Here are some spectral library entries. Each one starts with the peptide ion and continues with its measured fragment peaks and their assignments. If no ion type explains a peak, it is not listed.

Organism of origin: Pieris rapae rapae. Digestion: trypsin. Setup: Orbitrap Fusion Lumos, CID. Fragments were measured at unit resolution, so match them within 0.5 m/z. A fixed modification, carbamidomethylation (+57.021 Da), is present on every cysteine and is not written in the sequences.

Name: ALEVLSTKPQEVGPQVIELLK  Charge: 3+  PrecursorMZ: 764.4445
470.42 20 b9(2+) or y8(2+)
526.24 12 b5
598.73 15 b11(2+)
613.30 12 b6
615.27 13 y5
648.35 26 b12(2+)
725.58 29 y13(2+) or b14(2+)
839.97 29 y15(2+)
842.49 13 y7 or b8
883.57 100 y16(2+)
939.52 21 y8 or b9
940.42 50 y17(2+)
989.74 18 y18(2+)
996.53 23 y9
1073.20 19 b20(2+)
Assignment confidence: very high, 99%

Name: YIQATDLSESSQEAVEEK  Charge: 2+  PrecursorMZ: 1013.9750
405.18 48 y3 or b3
575.17 26 y5
704.34 25 y6
787.23 20 b7-H2O
1006.27 62 y9
1177.47 26 b11-H2O
1222.37 100 y11
1223.35 56 y11 13C
1335.48 38 y12
1450.56 23 y13
1523.58 29 b14
1605.65 39 b15-NH3 or y15-NH3
1622.57 45 y15 or b15
Assignment confidence: very high, 99%

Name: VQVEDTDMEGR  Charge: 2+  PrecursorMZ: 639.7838
211.09 8 b2-NH3
228.05 48 b2
232.15 7 y2
327.19 19 b3
361.15 5 y3
492.08 8 y4
571.19 10 b5
607.13 20 y5
608.03 10 y5 13C
631.18 45 p-H2O(2+)
672.19 6 b6
708.21 12 y6
823.12 18 y7
952.27 48 y8
953.20 30 y8 13C
1051.27 100 y9
1052.25 55 y9 13C
Assignment confidence: very high, 99%

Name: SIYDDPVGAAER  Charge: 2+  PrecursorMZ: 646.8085
364.08 9 b3
375.27 9 y3
503.17 18 y5
546.86 100 y10(2+)
699.27 28 y7
814.20 17 y8
918.34 9 b9
929.27 15 y9
1092.39 18 y10
1093.31 10 y10 13C
Assignment confidence: very high, 99%